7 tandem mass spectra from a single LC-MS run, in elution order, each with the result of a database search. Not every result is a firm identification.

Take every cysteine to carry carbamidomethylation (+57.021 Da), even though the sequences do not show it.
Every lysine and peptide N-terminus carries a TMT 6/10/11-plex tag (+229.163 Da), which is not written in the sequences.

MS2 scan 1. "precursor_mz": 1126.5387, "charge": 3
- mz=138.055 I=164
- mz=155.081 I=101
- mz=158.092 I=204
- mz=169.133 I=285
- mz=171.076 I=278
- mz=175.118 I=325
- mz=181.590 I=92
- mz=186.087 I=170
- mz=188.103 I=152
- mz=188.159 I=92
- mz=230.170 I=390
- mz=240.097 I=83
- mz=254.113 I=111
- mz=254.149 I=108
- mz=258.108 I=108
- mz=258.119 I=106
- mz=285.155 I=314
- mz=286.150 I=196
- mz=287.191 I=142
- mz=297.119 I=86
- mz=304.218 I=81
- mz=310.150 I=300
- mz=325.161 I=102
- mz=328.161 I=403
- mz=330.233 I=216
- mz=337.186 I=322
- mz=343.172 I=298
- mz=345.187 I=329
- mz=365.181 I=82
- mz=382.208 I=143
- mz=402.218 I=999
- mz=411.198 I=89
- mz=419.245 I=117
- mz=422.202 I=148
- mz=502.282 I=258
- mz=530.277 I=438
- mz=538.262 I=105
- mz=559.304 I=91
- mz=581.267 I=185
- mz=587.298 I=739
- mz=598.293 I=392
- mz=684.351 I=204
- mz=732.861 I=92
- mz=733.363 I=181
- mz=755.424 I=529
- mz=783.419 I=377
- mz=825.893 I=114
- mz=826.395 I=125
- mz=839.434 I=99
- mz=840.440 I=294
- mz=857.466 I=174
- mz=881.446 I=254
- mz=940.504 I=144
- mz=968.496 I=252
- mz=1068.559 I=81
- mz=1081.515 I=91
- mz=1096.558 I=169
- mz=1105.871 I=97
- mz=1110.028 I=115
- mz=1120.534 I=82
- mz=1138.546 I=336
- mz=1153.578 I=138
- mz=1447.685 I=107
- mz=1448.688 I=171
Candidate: GDQGPVGQQGPVGQEGEP[Oxidation]GRP[Oxidation]GSP[Oxidation]GLP[Oxidation]GM[Oxidation]P[Oxidation]GR (0.20); or GDQGPVGQQGP[Oxidation]VGQEGEP[Oxidation]GRP[Oxidation]GSP[Oxidation]GLP[Oxidation]GMP[Oxidation]GR (0.10); or another sequence or form (0.70)
Measured neutral mass: 3376.594 Da
Fragment ions, assuming the first:
- y1-NH3, 158.092
- y1, 175.118
- whole tag, 230.170
- int P[Oxidation]GS-H2O, 240.097
- int GPV, 254.149
- int P[Oxidation]GS, 258.108
- int VGQ, 285.155
- b1, 287.191
- y3-NH3, 328.161
- y3, 345.187
- int QGPV, 382.208
- b2, 402.218
- int QQGP, 411.198
- a3, 502.282
- b3, 530.277
- a4, 559.304
- b4, 587.298
- y6-CH4SO, 598.293
- b5, 684.351
- a6, 755.424
- b6, 783.419
- b7, 840.440
- y9-CH4SO, 881.446
- a8, 940.504
- b8, 968.496
- a9, 1068.559
- b9, 1096.558
- prec-H2O^3, 1120.534
- y12-CH4SO, 1138.546
- b10, 1153.578

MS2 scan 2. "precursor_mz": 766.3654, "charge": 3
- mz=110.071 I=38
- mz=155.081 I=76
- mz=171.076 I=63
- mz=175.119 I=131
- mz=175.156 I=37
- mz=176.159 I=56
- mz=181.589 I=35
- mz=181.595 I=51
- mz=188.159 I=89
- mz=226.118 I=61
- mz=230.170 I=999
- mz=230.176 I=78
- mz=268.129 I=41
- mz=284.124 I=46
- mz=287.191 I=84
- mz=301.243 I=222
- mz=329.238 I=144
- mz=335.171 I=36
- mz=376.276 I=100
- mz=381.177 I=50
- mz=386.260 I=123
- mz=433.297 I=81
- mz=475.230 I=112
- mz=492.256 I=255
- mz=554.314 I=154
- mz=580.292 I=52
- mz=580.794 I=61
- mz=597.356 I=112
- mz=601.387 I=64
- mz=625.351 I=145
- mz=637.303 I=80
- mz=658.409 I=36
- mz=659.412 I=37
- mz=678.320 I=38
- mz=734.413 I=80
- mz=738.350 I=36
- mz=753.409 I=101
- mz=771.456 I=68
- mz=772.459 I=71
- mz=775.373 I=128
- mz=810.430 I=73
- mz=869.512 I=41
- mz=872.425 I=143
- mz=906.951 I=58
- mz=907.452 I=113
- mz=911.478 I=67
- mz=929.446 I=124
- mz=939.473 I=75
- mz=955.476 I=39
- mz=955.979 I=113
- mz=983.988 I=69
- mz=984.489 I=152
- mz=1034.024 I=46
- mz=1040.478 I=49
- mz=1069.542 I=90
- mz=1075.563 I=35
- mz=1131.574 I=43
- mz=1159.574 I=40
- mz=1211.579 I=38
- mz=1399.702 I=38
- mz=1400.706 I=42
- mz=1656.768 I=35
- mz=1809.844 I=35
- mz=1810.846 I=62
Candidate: GPP[Oxidation]GAQGEM[Oxidation]GPQGPPGEP[Oxidation]GFR (0.70); or another sequence or form (0.30)
Measured neutral mass: 2296.074 Da
Fragment ions:
- y1, 175.119
- y3-NH3^2, 181.595
- whole tag, 230.170
- int PP[Oxidation]G, 268.129
- int PGE, 284.124
- b1, 287.191
- int PPGE, 381.177
- y4-NH3, 475.230
- y4, 492.256
- b4, 554.314
- a5, 597.356
- b5, 625.351
- y6, 678.320
- b6, 753.409
- y7, 775.373
- b7, 810.430
- y8, 872.425
- a8, 911.478
- y9, 929.446
- b8, 939.473
- y10-NH3, 1040.478
- y12, 1211.579

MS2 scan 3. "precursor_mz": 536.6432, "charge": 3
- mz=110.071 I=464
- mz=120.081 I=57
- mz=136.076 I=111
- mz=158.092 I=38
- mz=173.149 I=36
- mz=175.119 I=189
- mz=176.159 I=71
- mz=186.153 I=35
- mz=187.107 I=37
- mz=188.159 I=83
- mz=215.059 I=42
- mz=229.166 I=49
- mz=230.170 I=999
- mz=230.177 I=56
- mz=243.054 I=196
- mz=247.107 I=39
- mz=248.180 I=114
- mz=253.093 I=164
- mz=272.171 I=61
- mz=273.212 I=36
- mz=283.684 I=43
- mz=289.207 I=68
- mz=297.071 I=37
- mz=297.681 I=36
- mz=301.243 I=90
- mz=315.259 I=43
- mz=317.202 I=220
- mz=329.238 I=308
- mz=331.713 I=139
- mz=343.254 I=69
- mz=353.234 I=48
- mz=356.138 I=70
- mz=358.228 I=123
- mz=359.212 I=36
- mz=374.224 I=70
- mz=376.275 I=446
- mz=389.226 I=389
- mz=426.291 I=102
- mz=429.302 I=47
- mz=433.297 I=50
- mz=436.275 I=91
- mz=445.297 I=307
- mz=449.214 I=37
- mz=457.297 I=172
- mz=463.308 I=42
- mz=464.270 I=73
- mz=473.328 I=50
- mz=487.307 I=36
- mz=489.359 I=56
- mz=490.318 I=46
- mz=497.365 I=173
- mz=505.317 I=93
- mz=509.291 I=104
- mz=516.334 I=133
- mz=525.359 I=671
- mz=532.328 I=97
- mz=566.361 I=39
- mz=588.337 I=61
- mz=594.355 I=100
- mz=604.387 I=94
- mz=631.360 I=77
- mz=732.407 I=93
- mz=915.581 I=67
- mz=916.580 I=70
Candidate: VPVHDVTDAS[Dehydrated]K (0.85); or another sequence or form (0.15)
Chemical formula: C66[13C]8H120N16[15N]2O21 | Share of listed intensity explained: 57% | Protein's organism: Sus scrofa | Measured neutral mass: 1606.908 Da
Fragment ions:
- immonium H, 110.071
- whole tag, 230.170
- int HD, 253.093
- a1, 301.243
- b1, 329.238
- b4^2, 331.713
- y1, 376.275
- b5^2, 389.226
- b2, 426.291
- y2, 445.297
- int PVHD, 449.214
- a3, 497.365
- y3, 516.334
- b3, 525.359
- y4, 631.360
- y5, 732.407

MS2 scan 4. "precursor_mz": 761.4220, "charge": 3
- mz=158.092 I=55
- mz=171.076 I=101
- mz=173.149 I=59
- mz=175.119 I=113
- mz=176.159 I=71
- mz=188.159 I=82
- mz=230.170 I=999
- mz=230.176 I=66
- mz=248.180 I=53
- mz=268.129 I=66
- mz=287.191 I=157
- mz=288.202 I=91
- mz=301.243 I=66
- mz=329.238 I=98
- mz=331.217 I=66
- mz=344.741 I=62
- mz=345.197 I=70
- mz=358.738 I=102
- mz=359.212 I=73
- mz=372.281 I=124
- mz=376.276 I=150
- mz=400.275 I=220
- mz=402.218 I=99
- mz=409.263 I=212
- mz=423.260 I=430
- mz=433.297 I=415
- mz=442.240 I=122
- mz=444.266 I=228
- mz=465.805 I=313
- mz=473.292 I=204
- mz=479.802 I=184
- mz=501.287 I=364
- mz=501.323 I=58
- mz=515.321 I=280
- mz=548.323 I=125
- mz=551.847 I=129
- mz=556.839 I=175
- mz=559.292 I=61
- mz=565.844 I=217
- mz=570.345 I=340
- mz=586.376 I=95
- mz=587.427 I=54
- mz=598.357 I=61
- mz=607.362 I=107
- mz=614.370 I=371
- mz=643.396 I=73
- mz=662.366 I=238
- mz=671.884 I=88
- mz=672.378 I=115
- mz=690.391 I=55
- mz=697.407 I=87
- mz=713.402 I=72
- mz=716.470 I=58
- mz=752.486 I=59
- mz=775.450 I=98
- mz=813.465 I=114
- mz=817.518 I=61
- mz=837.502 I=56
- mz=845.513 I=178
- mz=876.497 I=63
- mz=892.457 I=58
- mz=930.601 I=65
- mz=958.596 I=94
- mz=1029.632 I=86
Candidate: KEEIATM[Oxidation]ETINN[Deamidated]GK (0.99)
Chemical formula: C89[13C]12H171N20[15N]3O33S | Share of listed intensity explained: 44% | Protein's organism: Sus scrofa | Measured neutral mass: 2281.244 Da
Fragment ions:
- whole tag, 230.170
- b2^2, 358.738
- y1, 376.276
- b3^2, 423.260
- y2, 433.297
- b4^2, 479.802
- b5^2, 515.321
- y3, 548.323
- b6-H2O^2, 556.839
- b6^2, 565.844
- b1, 587.427
- y4, 662.366
- b2, 716.470
- y5, 775.450
- a3, 817.518
- b3, 845.513
- y6, 876.497
- a4, 930.601
- b4, 958.596
- b5, 1029.632

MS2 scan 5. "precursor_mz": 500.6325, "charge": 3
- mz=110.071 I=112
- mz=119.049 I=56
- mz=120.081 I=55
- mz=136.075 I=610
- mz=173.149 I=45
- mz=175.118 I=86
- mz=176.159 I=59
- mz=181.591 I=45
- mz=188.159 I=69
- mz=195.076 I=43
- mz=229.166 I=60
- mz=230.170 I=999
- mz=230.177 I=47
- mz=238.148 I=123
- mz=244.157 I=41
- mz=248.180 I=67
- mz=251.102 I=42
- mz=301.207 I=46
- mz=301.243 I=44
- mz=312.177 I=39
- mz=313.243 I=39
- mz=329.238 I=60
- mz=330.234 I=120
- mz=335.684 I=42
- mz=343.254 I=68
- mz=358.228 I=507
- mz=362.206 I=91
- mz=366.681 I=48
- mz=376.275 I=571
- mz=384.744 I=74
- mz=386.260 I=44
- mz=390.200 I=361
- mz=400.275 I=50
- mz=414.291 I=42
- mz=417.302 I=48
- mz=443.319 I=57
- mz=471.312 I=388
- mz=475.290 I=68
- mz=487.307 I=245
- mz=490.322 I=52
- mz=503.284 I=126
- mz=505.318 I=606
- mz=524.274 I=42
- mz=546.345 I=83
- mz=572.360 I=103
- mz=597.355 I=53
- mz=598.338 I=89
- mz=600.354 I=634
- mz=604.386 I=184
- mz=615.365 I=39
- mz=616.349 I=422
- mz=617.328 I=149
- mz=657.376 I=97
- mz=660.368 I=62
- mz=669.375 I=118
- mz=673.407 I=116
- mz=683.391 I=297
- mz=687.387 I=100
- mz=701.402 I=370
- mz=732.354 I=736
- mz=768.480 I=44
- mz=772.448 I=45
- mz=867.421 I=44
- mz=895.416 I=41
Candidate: QLETLAQE[Dehydrated]K (0.45); or QLET[Dehydrated]LAQEK (0.05); or another sequence or form (0.50)
Measured neutral mass: 1498.876 Da
Fragment ions, assuming the first:
- whole tag, 230.170
- y2^2, 244.157
- a1, 330.234
- b1, 358.228
- y1, 376.275
- a2, 443.319
- b2, 471.312
- y2, 487.307
- a3, 572.360
- y3-H2O, 597.355
- y3-NH3, 598.338
- b3, 600.354
- y3, 615.365
- y4-NH3, 669.375
- a4, 673.407
- b4-H2O, 683.391
- b4, 701.402

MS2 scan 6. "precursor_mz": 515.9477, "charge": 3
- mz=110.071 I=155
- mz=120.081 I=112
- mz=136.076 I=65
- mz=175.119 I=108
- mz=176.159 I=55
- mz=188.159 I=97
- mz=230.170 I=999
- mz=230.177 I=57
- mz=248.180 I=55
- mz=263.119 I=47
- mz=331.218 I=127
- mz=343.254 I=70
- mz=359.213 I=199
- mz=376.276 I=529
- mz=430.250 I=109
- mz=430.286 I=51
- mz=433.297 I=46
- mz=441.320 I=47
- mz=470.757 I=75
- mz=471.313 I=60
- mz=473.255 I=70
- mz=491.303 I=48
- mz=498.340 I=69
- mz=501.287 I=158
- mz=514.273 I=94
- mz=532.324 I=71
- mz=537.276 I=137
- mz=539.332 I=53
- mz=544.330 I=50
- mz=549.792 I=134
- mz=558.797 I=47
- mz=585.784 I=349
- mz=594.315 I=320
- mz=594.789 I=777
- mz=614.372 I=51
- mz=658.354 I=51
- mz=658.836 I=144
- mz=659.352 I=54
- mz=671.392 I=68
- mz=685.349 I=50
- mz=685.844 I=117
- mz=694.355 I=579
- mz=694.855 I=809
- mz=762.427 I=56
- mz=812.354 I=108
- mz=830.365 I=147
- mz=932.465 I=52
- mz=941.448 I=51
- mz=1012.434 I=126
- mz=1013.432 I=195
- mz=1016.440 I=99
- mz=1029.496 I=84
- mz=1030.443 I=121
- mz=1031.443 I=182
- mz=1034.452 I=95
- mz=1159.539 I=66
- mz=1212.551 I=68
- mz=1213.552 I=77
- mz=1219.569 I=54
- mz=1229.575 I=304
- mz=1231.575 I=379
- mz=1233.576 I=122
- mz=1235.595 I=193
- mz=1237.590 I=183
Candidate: EAALGAGFSDK, carrying a sodium ion in place of a proton (+21.982 Da) at an undetermined site (0.90)
Measured neutral mass: 1544.821 Da
Fragment ions:
- immonium F, 120.081
- whole tag, 230.170
- a1, 331.218
- b1, 359.213
- y1, 376.276
- b2, 430.250
- b3, 501.287
- y8-H2O^2, 514.273
- y9-H2O^2, 549.792
- y9^2, 558.797
- y10^2, 594.315
- b4, 614.372
- b5, 671.392
- y7, 932.465

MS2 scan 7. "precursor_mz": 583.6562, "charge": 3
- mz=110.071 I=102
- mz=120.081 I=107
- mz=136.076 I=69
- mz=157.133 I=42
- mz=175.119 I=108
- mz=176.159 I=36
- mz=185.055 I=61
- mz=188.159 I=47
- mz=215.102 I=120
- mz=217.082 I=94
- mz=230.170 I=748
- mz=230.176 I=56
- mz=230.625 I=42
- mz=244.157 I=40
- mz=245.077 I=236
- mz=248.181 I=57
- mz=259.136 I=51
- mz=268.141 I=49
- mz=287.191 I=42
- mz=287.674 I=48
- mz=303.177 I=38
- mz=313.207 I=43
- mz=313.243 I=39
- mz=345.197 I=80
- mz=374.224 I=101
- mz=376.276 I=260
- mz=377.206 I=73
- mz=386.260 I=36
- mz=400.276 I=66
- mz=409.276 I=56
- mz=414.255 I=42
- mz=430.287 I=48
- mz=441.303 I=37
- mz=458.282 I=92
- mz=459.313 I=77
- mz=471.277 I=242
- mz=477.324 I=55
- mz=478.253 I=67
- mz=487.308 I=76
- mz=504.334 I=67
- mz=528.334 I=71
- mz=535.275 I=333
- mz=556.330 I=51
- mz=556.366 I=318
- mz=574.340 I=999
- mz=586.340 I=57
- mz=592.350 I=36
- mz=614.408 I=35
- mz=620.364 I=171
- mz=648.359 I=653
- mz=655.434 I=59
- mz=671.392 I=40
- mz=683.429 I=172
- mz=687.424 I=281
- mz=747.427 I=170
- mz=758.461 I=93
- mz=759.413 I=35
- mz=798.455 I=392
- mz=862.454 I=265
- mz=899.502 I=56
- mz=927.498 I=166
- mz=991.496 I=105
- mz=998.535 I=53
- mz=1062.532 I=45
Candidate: no confident match
Measured neutral mass: 1747.947 Da

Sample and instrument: Sample from Sus scrofa domesticus. The study compares lung proteomes of control pigs and pigs that breathed hydrogen sulfide, using this as a test case for MS2, SPS-MS3 and real-time-search MS3 acquisition of TMT-labelled peptides. All conditions are pooled in one TMT 11-plex, so each run holds a mix of control and H2S samples and differs only in acquisition method. Sample details: material: lung tissue; tmt mix: control and hydrogen sulfide inhalation lung samples; fraction: fraction 4. Peptides were produced with trypsin as the protease. Instrument = Orbitrap Fusion Lumos; fragmentation = HCD.